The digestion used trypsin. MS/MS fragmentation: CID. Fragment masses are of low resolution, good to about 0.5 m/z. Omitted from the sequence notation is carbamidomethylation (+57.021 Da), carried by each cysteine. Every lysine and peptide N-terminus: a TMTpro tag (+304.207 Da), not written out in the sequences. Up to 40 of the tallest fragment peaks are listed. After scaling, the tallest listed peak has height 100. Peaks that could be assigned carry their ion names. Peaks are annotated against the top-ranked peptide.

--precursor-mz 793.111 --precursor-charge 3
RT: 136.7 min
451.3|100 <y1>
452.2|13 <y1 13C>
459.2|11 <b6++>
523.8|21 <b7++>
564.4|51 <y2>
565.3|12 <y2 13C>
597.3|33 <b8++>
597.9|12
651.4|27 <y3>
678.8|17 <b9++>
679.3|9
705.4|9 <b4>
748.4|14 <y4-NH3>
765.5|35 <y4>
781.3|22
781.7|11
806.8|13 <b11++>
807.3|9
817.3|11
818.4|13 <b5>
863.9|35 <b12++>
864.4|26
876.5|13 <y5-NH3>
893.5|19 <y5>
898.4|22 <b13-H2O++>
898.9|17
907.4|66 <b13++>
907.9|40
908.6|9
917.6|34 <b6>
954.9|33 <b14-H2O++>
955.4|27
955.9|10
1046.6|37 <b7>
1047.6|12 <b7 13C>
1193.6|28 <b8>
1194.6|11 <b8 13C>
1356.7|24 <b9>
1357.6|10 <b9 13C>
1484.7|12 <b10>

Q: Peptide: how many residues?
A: 15 residues in total.

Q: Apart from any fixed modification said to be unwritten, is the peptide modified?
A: No reportable modification.

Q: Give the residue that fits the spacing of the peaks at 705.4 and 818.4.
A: The two peaks differ by 113.0; this matches leucine or isoleucine (L/I), residue mass 113.1.

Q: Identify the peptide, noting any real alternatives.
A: GLTELVEFYQQNSLK
Probability correct: 99%

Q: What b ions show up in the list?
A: b4, b5, b6, b7, b8, b9, b10, b11, b12 and b13.

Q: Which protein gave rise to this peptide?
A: Proto-oncogene vav (VAV1, P15498), residues 737 to 751.